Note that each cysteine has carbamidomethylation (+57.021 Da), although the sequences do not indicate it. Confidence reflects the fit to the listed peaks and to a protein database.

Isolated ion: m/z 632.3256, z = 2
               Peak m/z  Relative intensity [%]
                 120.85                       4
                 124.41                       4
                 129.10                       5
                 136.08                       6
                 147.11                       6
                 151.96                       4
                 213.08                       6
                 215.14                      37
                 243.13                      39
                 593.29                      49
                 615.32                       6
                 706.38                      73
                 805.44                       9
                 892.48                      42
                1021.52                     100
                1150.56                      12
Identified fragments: 593.29: y5 | 706.38: y6 +L | 805.44: y7 +V | 892.48: y8 +S | 1021.52: y9 +E | 1150.56: y10 +E | 243.13: b2 +IE | 215.14: a2
Ranked matches: {"IEESVLGMVMR": "very strong"}
Calculated mass: 1262.6363 Da; Mass error: +0.3 ppm; Backbone bonds with an ion: 6 of 10; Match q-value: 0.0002; Neutral mass: 1262.637 Da; Residues the ladder does not order: G7-R11

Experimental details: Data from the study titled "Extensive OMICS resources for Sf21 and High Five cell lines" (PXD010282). Species listed for the study: Spodoptera frugiperda and Trichoplusia ni. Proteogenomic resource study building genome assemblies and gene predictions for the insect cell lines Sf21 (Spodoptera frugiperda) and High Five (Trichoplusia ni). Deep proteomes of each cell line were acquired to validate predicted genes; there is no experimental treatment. Recorded for this sample: strain: High Five; material: cells; extract: tryptic peptides, high pH reversed-phase prefractionated; method: MaxQuant Andromeda peak list, HCD FTMS. Digestion: trypsin. Fragments with a clear isotope pattern were recalculated as singly charged ions.